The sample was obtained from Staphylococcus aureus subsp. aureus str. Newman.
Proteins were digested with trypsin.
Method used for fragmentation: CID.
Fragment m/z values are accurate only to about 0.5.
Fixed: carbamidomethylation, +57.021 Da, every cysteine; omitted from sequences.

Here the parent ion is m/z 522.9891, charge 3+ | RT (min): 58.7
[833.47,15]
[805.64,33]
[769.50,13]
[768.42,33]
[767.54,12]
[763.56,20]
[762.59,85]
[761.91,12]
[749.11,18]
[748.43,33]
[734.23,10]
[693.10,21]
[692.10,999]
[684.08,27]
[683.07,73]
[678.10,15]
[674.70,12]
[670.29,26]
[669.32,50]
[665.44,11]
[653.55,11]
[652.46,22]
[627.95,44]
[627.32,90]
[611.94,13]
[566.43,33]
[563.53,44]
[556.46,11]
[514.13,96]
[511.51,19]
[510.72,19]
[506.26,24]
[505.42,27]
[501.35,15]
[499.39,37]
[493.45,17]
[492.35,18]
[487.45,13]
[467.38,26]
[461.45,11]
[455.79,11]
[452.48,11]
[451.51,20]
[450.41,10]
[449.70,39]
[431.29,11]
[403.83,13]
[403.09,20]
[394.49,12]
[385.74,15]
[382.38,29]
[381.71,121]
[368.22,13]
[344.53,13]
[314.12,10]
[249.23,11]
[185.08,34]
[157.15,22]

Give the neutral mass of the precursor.
In daltons, 1565.945, from (m/z − 1.00728) × 3.

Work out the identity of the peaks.
467.38 y4+ | 566.43 y5+ +V | 762.59 y7+ +PV | 381.71 y7++ | 563.53 y10++ +NLK[+8.0142] | 627.32 y11++ +Q | 692.10 y12++ +E | 748.43 y13++ +L | 185.08 b2+ +AL | 669.32 b6+ | 805.64 b7+ +K[+8.0142] | 683.07 y12-H2O++ | 652.46 b6-NH3+ | 157.15 a2+ | 653.55 b6-NH3+ M+1 | 670.29 b6+ M+1 | 763.56 y7+ M+1

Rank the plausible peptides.
ALEQNLK[+8.0142]PVVVVNK[+8.0142] [99%]

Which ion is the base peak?
Identity of m/z 692.10: y12++ - the last 12 residues (EQNLKPVVVVNK), charge 2+.

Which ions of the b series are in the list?
b2, b6 and b7.